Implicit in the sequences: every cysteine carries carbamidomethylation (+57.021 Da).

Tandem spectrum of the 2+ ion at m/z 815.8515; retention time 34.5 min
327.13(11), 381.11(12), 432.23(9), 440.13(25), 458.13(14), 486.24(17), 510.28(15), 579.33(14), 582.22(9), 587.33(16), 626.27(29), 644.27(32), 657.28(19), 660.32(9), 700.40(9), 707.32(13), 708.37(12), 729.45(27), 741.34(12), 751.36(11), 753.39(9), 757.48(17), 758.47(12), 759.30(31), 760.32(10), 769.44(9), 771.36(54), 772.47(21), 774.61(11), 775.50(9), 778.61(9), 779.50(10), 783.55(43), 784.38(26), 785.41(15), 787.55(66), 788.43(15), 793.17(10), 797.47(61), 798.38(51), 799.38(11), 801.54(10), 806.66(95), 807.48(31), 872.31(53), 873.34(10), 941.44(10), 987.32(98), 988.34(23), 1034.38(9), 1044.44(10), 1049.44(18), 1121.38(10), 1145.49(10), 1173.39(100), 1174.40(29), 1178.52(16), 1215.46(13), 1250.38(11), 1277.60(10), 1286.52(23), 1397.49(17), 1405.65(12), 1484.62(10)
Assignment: EQSLWDSQM[+15.9949]EFSK [strong, 90%]
Molecular formula: C70H103N17O26S; Mass error: -5.9 ppm; Share of listed intensity explained: 50%; Bond coverage: 9 of 12; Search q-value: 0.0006; Cleavage: one end was not made by the enzyme; Stretches of unproven order: Q2-S3, S7-Q8, S12-K13
Peak annotations: 327.13 b3-H2O, 381.11 y3, 440.13 b4-H2O, 458.13 b4, 510.28 y4, 587.33 y9++, 626.27 b5-H2O, 644.27 b5, 657.28 y5, 741.34 b6-H2O, 751.36 y12++, 759.30 b6, 760.32 b6 iso1, 806.66 prec-H2O++, 872.31 y7, 873.34 y7 iso1, 987.32 y8, 988.34 y8 iso1, 1121.38 b9, 1173.39 y9, 1174.40 y9 iso1, 1250.38 b10, 1286.52 y10, 1397.49 b11, 1484.62 b12 or y12-NH3

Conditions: The sample: run type: standard; material: synthetic tryptic peptide pool. Note that the data were acquired on Orbitrap Fusion ETD with CID fragmentation. Expect fragment mass errors of up to 0.5 m/z. These are synthetic peptides, not a digest.